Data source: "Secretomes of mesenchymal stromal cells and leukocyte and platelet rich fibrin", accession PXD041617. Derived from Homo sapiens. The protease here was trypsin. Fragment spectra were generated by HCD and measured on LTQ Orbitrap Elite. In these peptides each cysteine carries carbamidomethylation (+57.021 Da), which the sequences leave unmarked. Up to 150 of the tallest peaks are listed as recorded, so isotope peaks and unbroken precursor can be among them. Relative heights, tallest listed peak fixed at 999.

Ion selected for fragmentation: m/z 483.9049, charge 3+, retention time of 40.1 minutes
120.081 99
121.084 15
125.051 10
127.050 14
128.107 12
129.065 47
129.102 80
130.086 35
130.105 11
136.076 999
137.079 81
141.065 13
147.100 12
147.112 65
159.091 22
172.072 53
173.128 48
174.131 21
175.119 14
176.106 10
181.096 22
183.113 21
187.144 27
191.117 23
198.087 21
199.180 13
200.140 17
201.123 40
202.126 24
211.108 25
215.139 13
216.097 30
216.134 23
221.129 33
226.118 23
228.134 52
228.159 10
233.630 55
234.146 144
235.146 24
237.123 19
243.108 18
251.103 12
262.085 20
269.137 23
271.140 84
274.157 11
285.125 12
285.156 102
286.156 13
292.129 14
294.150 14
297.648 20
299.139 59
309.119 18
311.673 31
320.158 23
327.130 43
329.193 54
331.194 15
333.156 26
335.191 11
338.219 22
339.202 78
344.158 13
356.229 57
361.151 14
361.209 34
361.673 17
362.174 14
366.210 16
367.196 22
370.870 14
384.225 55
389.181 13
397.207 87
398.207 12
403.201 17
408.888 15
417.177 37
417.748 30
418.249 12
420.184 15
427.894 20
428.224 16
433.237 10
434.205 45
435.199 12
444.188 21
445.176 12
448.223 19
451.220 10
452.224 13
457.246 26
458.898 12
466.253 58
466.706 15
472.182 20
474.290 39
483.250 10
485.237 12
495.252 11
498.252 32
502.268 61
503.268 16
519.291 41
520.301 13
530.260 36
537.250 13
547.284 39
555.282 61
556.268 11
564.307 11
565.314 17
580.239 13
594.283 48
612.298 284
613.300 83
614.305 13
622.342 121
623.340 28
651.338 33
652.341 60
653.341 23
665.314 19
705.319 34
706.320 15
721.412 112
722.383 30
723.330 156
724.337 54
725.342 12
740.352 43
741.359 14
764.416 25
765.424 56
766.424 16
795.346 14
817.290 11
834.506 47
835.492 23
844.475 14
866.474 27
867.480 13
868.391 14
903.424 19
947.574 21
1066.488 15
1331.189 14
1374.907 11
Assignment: LNGVYYQGGTYSK (confidence 99%)
Modified residues: none
Calculated monoisotopic mass: 1448.6936 Da
Precursor error: -0.5 ppm
Intensity explained: 56%
Protein: Fibrinogen gamma chain (FGG, P02679)
Species: Homo sapiens
Termini: one end was not made by the enzyme
Order taken from the database: L1-N2
Explained peaks: 129.102 y1-H2O | 130.086 y1-NH3 | 130.105 y1-H2O+i | 136.076 Imm-Y | 137.079 Imm-Y+i | 147.112 y1 | 172.072 int NG | 198.087 int GGT-H2O | 200.140 a2 | 211.108 b2-NH3 | 216.097 int GGT | 216.134 y2-H2O | 228.134 b2 | 234.146 y2 | 235.146 y2+i | 243.108 int QGG | 251.103 int YS | 269.137 y5-H2O²⁺ | 271.140 int NGV | 285.156 b3 | 292.129 int YQ | 297.648 y6-H2O²⁺ | 320.158 int GVY | 344.158 int QGGT | 356.229 a4 | 361.673 y7-H2O²⁺ | 362.174 y7-H2O²⁺+i | 366.210 b4-H2O | 367.196 b4-NH3 | 384.225 b4 | 397.207 y3 | 398.207 y3+i | 434.205 int NGVY | 498.252 y4 | 519.291 a5 | 530.260 b5-NH3 | 547.284 b5 | 555.282 y5 | 594.283 y6-H2O | 612.298 y6 | 613.300 y6+i | 614.305 y6+2i | 723.330 y7-NH3 | 724.337 y7-NH3+i | 725.342 y7-NH3+2i | 740.352 y7 | 741.359 y7+i | 903.424 y8 | 1066.488 y9